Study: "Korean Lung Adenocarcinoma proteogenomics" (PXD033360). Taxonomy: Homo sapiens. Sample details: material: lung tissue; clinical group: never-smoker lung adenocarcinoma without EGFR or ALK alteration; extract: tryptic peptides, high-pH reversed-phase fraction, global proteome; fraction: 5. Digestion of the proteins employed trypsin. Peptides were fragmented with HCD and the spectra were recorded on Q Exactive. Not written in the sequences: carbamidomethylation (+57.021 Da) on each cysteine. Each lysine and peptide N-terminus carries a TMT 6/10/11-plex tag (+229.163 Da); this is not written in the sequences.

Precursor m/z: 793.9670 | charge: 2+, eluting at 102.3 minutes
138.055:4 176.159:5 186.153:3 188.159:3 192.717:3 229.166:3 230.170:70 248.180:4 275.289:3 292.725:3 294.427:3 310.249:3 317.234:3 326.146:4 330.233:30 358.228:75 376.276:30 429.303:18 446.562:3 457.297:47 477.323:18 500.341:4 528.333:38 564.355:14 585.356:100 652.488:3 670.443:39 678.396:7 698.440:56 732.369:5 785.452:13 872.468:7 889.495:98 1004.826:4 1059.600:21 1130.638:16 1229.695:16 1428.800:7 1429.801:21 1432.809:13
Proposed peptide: QVAGLPNNSTK 0.99
Calculated mass: 1585.9194 Da
Precursor mass error: +0.1 ppm
Matched intensity: 88%
Bonds covered: 9 of 10
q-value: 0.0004
Protein: Rho GTPase-activating protein 12 (ARHGAP12, Q8IWW6)
Protein positions: 83-93
Species: Homo sapiens
Neutral mass: 1585.919 Da
Residues whose order the peaks leave open: P6-N7
Peak annotations:
  230.170 tag ion
  326.146 internal PNN
  330.233 a1
  358.228 b1
  376.276 y1
  429.303 a2
  457.297 b2
  477.323 y2
  500.341 a3
  528.333 b3
  564.355 y3
  585.356 b4
  670.443 a5
  678.396 y4
  698.440 b5
  785.452 precursor-NH3++
  872.468 y6-NH3
  889.495 y6
  1059.600 y8
  1130.638 y9
  1229.695 y10